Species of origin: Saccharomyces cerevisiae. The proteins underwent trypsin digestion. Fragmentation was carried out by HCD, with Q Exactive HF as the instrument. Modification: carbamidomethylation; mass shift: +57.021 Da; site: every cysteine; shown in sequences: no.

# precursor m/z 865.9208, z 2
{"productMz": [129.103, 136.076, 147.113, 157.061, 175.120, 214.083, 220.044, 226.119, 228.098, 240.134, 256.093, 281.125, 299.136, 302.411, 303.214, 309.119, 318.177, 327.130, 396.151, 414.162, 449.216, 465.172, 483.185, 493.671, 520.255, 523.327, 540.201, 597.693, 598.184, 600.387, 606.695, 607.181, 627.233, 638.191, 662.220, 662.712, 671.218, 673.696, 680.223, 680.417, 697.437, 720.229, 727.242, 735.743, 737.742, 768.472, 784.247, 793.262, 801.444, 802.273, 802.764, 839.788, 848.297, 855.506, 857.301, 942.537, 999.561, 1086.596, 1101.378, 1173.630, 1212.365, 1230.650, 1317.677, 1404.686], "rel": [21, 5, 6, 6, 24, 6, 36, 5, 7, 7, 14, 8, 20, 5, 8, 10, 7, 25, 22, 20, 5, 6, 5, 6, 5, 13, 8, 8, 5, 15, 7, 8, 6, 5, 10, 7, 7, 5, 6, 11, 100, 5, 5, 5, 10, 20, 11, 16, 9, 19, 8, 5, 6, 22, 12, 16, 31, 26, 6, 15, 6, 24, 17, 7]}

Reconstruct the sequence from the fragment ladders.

At charge 2+, a precursor m/z of 865.9208 gives a neutral mass of 1729.827 Da.

Reading the y ions from the C-terminus, with water plus a proton (19.018) as the start:
y1 175.120: +156.102 = R
y2 303.214: +128.094 = K
y ion 600.387: +297.173 = a stretch of undetermined residues
y ion 697.437: +97.050 = P
y ion 768.472: +71.035 = A
y ion 855.506: +87.034 = S
y ion 942.537: +87.031 = S
y ion 999.561: +57.024 = G
y ion 1086.596: +87.035 = S
y ion 1173.630: +87.034 = S
y ion 1230.650: +57.020 = G
y ion 1317.677: +87.027 = S
The gap from the last y ion to the whole peptide (MH+) is 413.16, which corresponds to a stretch of undetermined residues

b series, N-terminal end first, starting from the mass of a proton (1.007):
b ion 256.093: +255.086 = a stretch of undetermined residues
b ion 327.130: +71.037 = A
b ion 414.162: +87.032 = S

Combined: [255.086]ASSGSSGSSAP[297.173]KR. These steps give only the mass of each gap.

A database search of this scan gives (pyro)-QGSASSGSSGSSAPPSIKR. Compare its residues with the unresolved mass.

- (pyro)-QGS: calculated 255.086, observed 255.086
- PSI: calculated 297.169, observed 297.173
Calculated mass 1729.823 Da; observed 1729.827 Da.

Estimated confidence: very high
Peak annotations: y1 = 175.120, a3 = 228.098, b3 = 256.093, a4 = 299.136, y2 = 303.214, b4-H2O = 309.119, b4 = 327.130, b5-H2O = 396.151, b5 = 414.162, b6-H2O = 483.185, int(PPSIK) = 523.327, b7-H2O = 540.201, y5 = 600.387, b8-H2O = 627.233, y6-NH3 = 680.417, y6 = 697.437, y7 = 768.472, y8 = 855.506, y9 = 942.537, y10 = 999.561, y11 = 1086.596, y12 = 1173.630, y13 = 1230.650, y14 = 1317.677